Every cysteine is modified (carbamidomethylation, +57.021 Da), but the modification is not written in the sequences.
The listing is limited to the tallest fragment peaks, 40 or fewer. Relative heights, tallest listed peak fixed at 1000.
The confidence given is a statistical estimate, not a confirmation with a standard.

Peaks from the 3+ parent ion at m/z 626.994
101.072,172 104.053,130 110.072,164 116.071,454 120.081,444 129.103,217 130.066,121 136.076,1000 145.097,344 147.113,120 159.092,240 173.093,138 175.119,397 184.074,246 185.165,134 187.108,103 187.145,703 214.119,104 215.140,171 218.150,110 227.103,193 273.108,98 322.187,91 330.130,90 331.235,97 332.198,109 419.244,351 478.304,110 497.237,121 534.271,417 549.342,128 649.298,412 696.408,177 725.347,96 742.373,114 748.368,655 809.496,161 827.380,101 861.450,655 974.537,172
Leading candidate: TLGGDALNYLIVDDMIR
Match confidence: 0.99
Alternatives: none in contention
Mods: none
Formula: C82H135N21O27S
Monoisotopic mass: 1877.9557 Da
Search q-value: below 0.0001
Species: Neurospora crassa
Neutral mass: 1877.960 Da
Stretches of unproven order: T1-L2, G3-N8, M15-I16
Matched peaks: 104.053 [immonium M], 136.076 [immonium Y], 175.119 [y1], 187.145 [a2], 215.140 [b2], 330.130 [VDD internal], 419.244 [y3], 497.237 [b6-H2O], 534.271 [y4], 649.298 [y5], 725.347 [b8-NH3], 742.373 [b8], 748.368 [y6], 861.450 [y7], 974.537 [y8]

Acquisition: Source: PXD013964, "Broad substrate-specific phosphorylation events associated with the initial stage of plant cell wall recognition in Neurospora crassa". The sample is from Neurospora crassa. The digestion used trypsin. Acquired on Q Exactive.